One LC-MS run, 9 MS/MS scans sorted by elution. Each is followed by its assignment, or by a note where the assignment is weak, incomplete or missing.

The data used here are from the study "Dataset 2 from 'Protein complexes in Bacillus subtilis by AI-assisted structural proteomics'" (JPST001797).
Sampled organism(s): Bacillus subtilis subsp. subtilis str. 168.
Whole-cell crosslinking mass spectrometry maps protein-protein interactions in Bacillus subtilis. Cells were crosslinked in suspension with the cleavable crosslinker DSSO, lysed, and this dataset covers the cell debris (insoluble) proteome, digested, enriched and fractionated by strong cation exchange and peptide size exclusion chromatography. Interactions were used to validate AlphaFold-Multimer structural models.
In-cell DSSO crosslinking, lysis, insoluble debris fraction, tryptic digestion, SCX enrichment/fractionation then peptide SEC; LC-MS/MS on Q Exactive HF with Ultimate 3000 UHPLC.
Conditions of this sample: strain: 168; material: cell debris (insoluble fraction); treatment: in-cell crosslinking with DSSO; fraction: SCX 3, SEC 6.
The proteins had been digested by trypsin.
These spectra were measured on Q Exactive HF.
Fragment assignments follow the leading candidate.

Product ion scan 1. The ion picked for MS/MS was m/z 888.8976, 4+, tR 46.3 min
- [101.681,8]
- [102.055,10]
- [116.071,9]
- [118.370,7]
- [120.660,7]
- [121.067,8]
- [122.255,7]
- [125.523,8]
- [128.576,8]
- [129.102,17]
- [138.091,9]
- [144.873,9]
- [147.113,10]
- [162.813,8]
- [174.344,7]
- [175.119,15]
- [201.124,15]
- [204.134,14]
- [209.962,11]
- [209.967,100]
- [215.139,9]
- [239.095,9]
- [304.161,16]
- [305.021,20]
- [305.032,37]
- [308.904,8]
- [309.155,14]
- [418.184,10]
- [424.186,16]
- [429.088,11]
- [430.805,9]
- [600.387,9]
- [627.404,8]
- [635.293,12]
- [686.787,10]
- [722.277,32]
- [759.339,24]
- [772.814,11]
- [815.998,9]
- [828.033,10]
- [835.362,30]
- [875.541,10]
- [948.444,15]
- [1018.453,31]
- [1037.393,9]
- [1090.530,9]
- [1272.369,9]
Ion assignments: Imm-E 102.055; y(1) 175.119; y(2) 304.161; internal PPN 309.155; y(6)++ 418.184; b(3) 424.186; y(5) 722.277; y(12)++ 759.339; y(6) 835.362; y(7) 948.444; b(17)++ 1018.453
Peptide matches:
1. PYYIC[+71.0371]NTC[+71.0371]GVQHAQTVDPPNSC[+71.0371]LIC[+71.0371]EDER | 0.90

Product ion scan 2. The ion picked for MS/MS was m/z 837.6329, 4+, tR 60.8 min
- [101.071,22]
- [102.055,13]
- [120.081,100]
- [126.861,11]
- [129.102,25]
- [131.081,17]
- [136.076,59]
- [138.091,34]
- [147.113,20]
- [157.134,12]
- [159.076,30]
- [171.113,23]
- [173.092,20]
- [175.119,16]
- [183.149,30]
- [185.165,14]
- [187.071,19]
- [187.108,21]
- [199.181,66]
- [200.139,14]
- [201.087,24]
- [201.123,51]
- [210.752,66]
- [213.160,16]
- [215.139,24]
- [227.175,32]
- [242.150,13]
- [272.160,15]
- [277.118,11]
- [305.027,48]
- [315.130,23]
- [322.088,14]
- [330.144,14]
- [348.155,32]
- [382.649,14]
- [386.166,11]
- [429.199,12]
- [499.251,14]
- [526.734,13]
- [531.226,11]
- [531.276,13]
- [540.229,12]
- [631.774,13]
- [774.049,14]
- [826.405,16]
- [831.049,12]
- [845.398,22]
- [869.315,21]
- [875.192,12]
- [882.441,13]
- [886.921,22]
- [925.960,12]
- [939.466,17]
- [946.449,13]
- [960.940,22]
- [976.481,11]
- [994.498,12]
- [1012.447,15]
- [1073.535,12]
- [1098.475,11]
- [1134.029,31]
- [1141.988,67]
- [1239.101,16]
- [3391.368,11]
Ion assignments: Imm-Q 101.071; Imm-E 102.055; y(1)-H2O 129.102; Imm-Y 136.076; y(1) 147.113; a(2) 159.076; b(2) 187.071; y(2)-H2O 200.139; y(2)-NH3 201.123; b(3) 315.130; b(4) 386.166; b(5) 499.251; y(5) 531.276; y(8) 845.398; y(9) 946.449
Peptide matches:
1. GEQAIAPSSQYGHVENYYYMLTGEQPSEAK | 0.90
Calculated mass: 3346.5088 Da
Backbone bonds with an ion: 8 of 29
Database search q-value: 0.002

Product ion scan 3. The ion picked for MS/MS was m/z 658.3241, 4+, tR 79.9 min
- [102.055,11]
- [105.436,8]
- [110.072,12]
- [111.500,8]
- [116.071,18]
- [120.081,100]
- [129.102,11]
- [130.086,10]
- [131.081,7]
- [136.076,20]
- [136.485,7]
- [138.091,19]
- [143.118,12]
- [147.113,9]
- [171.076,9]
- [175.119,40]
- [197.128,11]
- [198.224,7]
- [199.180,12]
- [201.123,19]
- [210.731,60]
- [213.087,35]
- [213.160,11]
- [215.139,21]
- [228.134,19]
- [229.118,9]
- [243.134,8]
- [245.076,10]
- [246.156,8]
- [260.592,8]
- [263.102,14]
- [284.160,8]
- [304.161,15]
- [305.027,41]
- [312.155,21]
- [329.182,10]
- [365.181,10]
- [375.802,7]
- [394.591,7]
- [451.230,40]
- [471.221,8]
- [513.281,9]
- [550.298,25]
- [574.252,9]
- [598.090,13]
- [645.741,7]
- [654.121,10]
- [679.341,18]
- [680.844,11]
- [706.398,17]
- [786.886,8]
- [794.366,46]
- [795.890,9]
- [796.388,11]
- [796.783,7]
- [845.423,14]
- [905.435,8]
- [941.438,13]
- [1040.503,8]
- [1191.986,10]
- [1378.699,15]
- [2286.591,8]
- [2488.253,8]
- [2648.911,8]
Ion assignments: Imm-E 102.055; Imm-H 110.072; Imm-F 120.081; y(1) 175.119; internal VP 197.128; internal EV-CO 201.123; internal PD 213.087; internal VI 213.160; internal IT 215.139; b(3) 228.134; internal EV 229.118; internal DE 245.076; internal FD 263.102; internal SVP 284.160; y(2) 304.161; internal VPD 312.155; b(4) 329.182; y(3) 451.230; y(7)++ 471.221; y(4) 550.298; internal PDVFD 574.252; y(5) 679.341; b(15)-H2O++ 680.844; b(17)-H2O++ 786.886; y(6) 794.366; b(17)++ 795.890; b(17)++ M+1 796.388; b(18)++ 845.423; y(7) 941.438; y(8) 1040.503; b(15) 1378.699
Peptide matches:
1. GGITGEGAEVIHASVPDVFDEVFER | 0.90
Calculated mass: 2629.2660 Da
Backbone bonds with an ion: 11 of 24
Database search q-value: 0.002

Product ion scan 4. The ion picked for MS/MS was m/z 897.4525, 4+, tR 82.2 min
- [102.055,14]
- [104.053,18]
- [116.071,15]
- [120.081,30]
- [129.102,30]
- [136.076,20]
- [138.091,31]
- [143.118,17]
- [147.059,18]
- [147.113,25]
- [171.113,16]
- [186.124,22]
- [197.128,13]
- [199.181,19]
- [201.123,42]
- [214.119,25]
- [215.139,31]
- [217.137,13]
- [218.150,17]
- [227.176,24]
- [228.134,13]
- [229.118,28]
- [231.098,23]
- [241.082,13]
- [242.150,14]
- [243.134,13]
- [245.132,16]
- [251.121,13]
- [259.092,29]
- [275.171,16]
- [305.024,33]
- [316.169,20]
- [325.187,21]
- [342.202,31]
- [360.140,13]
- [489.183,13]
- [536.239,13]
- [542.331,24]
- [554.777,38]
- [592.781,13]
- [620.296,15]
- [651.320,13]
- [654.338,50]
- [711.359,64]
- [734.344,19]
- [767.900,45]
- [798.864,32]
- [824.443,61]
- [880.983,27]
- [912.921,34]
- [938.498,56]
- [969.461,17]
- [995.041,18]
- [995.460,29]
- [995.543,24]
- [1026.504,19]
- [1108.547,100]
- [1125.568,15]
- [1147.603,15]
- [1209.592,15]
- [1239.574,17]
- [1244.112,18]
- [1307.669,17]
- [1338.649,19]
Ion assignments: Imm-E 102.055; Imm-M 104.053; y(1)-H2O 129.102; Imm-Y 136.076; y(1) 147.113; y(2)-NH3 201.123; y(2) 218.150; internal LGG 228.134; internal ELV 342.202; internal PMM 360.140; b(11)-H2O++ 536.239; y(10)++ 554.777; b(12)-H2O++ 592.781; y(11)++ 620.296; b(13)++ 651.320; y(10) 1108.547; y(12) 1338.649
Peptide matches:
1. AARPMMTEGGSIVTLTYLGGELVMPNYNVM[Oxidation]GVAK | 0.60

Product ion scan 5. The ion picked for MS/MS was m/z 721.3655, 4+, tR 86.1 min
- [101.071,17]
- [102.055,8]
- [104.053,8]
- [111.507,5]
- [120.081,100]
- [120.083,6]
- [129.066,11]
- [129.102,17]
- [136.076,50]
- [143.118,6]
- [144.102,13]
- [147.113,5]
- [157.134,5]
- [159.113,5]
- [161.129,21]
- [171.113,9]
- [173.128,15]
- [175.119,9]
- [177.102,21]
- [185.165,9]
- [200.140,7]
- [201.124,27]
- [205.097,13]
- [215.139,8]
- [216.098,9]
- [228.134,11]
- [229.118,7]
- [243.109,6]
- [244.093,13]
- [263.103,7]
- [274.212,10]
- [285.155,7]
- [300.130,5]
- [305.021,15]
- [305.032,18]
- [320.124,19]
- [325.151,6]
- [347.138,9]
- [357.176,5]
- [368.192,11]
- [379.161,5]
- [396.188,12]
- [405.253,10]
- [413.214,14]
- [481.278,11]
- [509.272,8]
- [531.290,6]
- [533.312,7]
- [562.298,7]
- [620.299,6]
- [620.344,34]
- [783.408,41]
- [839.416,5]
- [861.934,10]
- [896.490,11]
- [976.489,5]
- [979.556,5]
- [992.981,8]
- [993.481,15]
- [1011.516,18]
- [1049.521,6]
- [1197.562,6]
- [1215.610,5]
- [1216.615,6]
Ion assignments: a(2) 101.071; Imm-M 104.053; Imm-F 120.081; b(2) 129.066; y(1)-H2O 129.102; Imm-Y 136.076; y(1) 147.113; internal AGN 243.109; internal GNL 285.155; b(4) 300.130; internal GFD 320.124; internal YSQ 379.161; b(5)-NH3 396.188; b(5) 413.214; b(6)-NH3 509.272; b(18)++ 861.934; b(20)++ 992.981; b(20)++ M+1 993.481; b(21)++ 1049.521
Peptide matches:
1. GAGNLLGAQQHGFIDSVGFDLYSQM[Oxidation]LK | 0.90
Calculated mass: 2881.4069 Da
Backbone bonds with an ion: 7 of 26
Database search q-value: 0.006

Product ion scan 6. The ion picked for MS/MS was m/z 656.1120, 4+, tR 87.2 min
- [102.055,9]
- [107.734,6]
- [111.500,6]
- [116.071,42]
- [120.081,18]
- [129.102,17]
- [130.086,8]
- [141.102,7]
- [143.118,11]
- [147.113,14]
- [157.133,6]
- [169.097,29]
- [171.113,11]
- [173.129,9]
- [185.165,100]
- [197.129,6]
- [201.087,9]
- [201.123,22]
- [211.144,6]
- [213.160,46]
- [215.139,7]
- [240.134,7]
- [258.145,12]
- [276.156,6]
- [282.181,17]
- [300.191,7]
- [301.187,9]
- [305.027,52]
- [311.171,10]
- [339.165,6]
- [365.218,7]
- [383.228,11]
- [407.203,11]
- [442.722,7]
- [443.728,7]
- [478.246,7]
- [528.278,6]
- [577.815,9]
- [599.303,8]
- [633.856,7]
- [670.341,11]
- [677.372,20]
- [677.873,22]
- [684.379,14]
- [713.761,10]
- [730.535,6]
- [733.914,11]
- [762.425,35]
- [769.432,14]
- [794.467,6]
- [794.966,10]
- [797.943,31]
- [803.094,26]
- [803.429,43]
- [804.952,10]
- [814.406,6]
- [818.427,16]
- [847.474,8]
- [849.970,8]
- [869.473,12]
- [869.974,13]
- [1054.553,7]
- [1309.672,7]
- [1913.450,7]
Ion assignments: Imm-E 102.055; y(1)-H2O 129.102; y(1)-NH3 130.086; y(1) 147.113; a(2) 185.165; b(2) 213.160; y(2)-H2O 258.145; y(2) 276.156; internal SLV-H2O 282.181; internal SLV 300.191; y(9)++ 478.246; y(12)++ 633.856; y(13)++ 677.372; y(13)++ M+1 677.873; y(14)++ 733.914; y(15)++ 762.425; y(16)++ 797.943; y(8) 818.427; y(10) 1054.553
Peptide matches:
1. VIPSITSEAEAGISLVVHSEALAAEK | 0.85
Calculated mass: 2620.3960 Da
Backbone bonds with an ion: 11 of 25
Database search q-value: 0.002

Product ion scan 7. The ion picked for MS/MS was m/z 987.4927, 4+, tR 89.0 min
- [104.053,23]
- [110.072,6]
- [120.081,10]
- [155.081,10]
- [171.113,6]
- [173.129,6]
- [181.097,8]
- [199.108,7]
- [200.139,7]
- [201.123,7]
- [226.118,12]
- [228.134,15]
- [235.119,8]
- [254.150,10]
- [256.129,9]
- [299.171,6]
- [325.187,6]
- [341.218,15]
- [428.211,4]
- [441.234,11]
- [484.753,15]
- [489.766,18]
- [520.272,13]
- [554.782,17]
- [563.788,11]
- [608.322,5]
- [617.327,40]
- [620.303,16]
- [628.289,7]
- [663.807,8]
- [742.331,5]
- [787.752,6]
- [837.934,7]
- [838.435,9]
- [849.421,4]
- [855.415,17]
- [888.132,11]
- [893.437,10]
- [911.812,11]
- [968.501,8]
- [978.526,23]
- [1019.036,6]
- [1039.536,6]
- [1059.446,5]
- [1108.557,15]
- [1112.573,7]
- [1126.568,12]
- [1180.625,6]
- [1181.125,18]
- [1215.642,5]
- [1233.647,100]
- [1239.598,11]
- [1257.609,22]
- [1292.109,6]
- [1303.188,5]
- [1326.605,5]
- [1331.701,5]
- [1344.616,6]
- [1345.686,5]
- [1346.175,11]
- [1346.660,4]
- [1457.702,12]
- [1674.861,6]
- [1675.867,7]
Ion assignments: Imm-M 104.053; Imm-H 110.072; internal PG 155.081; y(3)++ 171.113; internal PT-H2O 181.097; internal PT 199.108; y(4)++ 228.134; b(2) 235.119; internal PGT 256.129; y(3) 341.218; b(7)++ 428.211; internal PTLE 441.234; b(8)++ 484.753; y(9)++ 489.766; b(9)++ 520.272; b(10)-H2O++ 554.782; b(10)++ 563.788; y(12)-H2O++ 608.322; y(12)++ 617.327; b(11)-H2O++ 620.303; b(6) 742.331; b(15)++ 849.421; b(7) 855.415; b(8) 968.501; y(9) 978.526; b(9) 1039.536; b(10)-H2O 1108.557; b(10) 1126.568; y(12)-H2O 1215.642; y(12) 1233.647; b(11)-H2O 1239.598; b(11) 1257.609; b(24)-H2O++ 1292.109; y(26)++ 1345.686
Peptide matches:
1. HPYTWGLLASMPTLESSGEEELTAIPGTPPDLTNPPK | 0.90
Calculated mass: 3945.9346 Da
Backbone bonds with an ion: 12 of 36
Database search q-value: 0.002

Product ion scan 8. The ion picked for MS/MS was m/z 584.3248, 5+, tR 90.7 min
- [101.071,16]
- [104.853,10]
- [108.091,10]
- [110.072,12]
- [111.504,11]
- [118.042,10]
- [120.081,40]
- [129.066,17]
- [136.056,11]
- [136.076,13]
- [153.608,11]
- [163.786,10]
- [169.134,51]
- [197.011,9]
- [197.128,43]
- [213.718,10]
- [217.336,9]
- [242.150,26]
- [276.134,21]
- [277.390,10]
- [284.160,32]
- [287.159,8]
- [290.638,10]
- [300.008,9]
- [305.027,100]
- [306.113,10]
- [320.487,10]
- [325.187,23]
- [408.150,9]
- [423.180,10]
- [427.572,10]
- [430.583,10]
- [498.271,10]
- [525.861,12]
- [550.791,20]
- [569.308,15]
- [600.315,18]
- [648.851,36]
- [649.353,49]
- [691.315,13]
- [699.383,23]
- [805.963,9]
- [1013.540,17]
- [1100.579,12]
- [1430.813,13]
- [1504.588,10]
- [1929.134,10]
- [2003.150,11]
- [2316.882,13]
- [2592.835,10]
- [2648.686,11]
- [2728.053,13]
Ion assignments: a(2) 101.071; Imm-H 110.072; Imm-F 120.081; b(2) 129.066; Imm-Y 136.076; b(3) 242.150; internal PVS 284.160; internal PVQ 325.187; y(9)-H2O++ 498.271; y(10)++ 550.791; internal PTWLA 569.308; internal PVQFQ 600.315; y(12)++ 648.851; y(12)++ M+1 649.353; internal PVQFQV 699.383; y(9) 1013.540; y(10) 1100.579
Peptide matches:
1. GALPTWLAPVQFQVIPVSPAVHLDYAK | 0.90
Calculated mass: 2916.5902 Da
Backbone bonds with an ion: 5 of 26
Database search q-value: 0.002

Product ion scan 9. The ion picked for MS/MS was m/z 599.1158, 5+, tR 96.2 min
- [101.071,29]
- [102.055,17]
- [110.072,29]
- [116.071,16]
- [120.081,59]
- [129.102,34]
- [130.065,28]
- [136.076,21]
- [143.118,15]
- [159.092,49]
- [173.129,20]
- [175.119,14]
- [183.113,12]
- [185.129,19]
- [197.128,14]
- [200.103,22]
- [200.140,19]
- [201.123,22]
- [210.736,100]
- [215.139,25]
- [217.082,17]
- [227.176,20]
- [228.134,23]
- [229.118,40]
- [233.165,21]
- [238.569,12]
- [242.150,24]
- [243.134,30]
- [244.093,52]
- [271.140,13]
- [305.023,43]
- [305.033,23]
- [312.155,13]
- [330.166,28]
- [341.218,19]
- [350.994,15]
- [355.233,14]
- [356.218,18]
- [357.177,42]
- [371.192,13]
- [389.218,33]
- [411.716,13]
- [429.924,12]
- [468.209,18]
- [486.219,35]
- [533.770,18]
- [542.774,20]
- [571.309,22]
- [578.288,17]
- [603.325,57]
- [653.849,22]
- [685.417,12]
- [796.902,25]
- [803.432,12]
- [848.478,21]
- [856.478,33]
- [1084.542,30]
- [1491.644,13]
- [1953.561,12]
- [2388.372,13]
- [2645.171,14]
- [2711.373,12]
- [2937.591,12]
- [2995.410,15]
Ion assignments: Imm-Q 101.071; Imm-E 102.055; Imm-H 110.072; Imm-F 120.081; Imm-Y 136.076; Imm-W 159.092; y(1) 175.119; a(2) 233.165; internal AAQ 271.140; internal LQL 355.233; b(3) 389.218; y(10)++ 603.325; y(11)++ 653.849; y(5) 685.417; y(6) 848.478
Peptide matches:
1. FLQLAAENNWTVANLTSAAQYFHILR | 0.60